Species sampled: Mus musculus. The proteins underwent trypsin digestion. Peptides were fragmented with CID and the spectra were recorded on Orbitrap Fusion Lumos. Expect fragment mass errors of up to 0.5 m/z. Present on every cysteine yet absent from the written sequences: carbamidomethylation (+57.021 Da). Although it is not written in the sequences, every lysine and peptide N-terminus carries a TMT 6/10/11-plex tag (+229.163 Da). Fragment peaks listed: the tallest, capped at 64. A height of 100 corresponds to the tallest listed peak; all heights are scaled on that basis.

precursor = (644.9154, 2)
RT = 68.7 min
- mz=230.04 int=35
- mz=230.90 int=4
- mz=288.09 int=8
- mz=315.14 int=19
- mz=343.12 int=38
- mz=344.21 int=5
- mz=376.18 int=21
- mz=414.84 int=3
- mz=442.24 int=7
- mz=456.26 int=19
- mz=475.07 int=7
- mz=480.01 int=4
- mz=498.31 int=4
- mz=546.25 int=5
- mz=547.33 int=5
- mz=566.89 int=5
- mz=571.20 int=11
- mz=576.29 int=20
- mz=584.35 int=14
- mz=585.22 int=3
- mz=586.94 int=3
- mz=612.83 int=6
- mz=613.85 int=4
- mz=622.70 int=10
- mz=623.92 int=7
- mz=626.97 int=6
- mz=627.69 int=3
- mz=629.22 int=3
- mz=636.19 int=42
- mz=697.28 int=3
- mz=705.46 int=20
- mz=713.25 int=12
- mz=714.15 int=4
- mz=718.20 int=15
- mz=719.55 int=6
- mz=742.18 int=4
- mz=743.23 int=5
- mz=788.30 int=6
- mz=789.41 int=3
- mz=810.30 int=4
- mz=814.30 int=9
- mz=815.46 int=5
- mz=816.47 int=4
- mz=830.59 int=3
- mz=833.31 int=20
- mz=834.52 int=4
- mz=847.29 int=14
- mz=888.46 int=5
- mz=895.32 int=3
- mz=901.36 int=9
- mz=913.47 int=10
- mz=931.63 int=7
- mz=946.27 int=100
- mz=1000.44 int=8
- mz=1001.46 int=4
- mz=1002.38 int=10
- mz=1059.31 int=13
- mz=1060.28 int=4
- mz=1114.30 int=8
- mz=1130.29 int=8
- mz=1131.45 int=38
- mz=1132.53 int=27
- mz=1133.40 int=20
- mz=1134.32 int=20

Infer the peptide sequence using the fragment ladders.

Taking the precursor at m/z 644.9154 with its charge of 2+, we get a neutral mass of 1287.816 Da.

The y ions, taken from the C-terminus, build up from water plus a proton (19.018):
y1 376.18: +357.16 = K(+229.16)
y3 576.29: +200.11 = a gap that fits A + E, or L/I + S, or T + V (order open)
y4 705.46: +129.17 = E
y5 833.31: +127.85 = Q
y6 946.27: +112.96 = L/I
The last y ion falls 342.55 short of MH+, which corresponds to L/I with the terminal +229.16

With a proton (1.007) as the starting point, the b ladder from the N-terminus reads:
b1 343.12: +342.11 = L/I with the terminal +229.16
b2 456.26: +113.14 = L/I
b3 584.35: +128.09 = Q
b4 713.25: +128.90 = E
b5 814.30: +101.05 = T
b6 913.47: +99.17 = V
What is left from the last b ion to MH+ less water: 357.34 = K(+229.16)

The matching sequence is ILQETVK, which has a calculated mass of 1287.817 Da. Note that the steps do not separate L from I.

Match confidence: 0.99
Annotation: a1 at 315.14 | b1 at 343.12 | y1 at 376.18 | b2 at 456.26 | y3 at 576.29 | b3 at 584.35 | b3 isotope at 585.22 | prec-18^2+ at 636.19 | y4 at 705.46 | b4 at 713.25 | b4 isotope at 714.15 | b5 at 814.30 | y5 at 833.31 | b6 at 913.47 | y6 at 946.27